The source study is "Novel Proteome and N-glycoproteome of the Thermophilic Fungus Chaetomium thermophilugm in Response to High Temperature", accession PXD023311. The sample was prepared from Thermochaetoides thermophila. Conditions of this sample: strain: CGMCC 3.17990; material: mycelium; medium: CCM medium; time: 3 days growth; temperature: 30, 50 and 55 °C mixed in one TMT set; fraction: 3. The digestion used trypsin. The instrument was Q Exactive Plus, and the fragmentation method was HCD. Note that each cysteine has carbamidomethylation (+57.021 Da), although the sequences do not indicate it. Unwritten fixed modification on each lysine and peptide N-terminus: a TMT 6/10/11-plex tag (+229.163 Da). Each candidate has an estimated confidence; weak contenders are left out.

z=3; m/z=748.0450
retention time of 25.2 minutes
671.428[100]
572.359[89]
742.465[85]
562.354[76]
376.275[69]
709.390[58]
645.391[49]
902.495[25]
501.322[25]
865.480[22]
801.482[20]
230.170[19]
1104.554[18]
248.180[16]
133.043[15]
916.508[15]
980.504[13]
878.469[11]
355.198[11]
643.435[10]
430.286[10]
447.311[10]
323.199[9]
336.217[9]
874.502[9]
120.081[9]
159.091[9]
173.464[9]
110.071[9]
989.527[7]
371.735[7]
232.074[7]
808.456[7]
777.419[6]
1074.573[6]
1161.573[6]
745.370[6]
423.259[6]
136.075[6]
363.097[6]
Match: SLAAVACSDGTN[+0.9840]GVM[+15.9949]WK
Confidence: 99%
Modifications: deamidation on N12 and oxidation on M15
Chemical formula: C90[13C]8H158N22[15N]2O31S2
Matched intensity: 88%
Backbone bonds with an ion: 15 of 16
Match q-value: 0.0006
From protein: Uncharacterized protein (CTHT_0068470, G0SH28)
Location: 33-49
Taxon: Chaetomium thermophilum
Measured neutral mass: 2241.113 Da
Order not fixed by the main ion series: S1-L2
Ion assignments:
376.275: y1
562.354: y2
709.390: y3
355.198: y3^2
808.456: y4
865.480: y5
980.504: y6
430.286: b2
501.322: b3
572.359: b4
671.428: b5
742.465: b6
902.495: b7
989.527: b8
1104.554: b9
1161.573: b10
645.391: y3-CH4SO
323.199: y3-CH4SO^2
801.482: y5-CH4SO
916.508: y6-CH4SO
1074.573: y8-CH4SO
643.435: a5
874.502: a7
232.074: AC internal
363.097: CSD internal
133.043: immonium C(cam)
159.091: immonium W
230.170: intact tag